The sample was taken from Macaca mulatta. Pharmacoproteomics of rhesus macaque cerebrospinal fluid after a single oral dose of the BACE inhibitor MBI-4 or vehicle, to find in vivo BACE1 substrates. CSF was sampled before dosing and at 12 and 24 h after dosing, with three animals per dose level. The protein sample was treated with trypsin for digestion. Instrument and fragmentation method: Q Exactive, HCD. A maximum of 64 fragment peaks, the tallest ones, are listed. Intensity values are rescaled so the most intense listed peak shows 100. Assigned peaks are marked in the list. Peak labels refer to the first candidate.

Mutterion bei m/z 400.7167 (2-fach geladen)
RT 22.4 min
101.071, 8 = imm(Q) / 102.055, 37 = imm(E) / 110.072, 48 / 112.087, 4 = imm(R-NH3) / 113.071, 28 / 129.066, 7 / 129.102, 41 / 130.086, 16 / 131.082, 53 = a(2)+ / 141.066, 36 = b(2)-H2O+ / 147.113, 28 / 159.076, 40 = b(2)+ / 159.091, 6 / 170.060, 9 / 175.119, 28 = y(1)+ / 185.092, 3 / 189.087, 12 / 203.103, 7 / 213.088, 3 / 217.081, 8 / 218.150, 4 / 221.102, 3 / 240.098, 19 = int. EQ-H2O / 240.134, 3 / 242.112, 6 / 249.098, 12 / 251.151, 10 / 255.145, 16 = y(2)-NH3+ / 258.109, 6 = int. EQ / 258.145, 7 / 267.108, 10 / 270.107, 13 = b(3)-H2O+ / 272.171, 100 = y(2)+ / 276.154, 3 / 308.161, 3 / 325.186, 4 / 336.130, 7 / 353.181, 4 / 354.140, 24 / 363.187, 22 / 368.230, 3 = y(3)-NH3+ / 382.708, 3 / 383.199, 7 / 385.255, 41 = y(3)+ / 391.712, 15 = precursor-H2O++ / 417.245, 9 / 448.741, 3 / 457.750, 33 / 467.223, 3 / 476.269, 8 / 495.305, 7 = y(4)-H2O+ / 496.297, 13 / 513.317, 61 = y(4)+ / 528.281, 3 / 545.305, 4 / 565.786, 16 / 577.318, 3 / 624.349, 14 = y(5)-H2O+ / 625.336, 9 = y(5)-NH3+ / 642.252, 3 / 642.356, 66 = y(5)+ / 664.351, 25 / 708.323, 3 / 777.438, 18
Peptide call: GTEQLPR (confidence 0.98)
Modified residues: none | Calculated mass: 799.4188 Da | Matched intensity: 54% | Bonds covered: 5 of 6 | Neutral mass: 799.419 Da
Probably co-isolated: ASEHLSTLSEK, 3+, precursor 401.21. Ions: y(1)+ at 147.113, y(2)+ at 276.154, y(3)+ at 363.187, y(4)+ at 476.269, y(5)+ at 577.318, y(6)+ at 664.351, y(7)+ at 777.438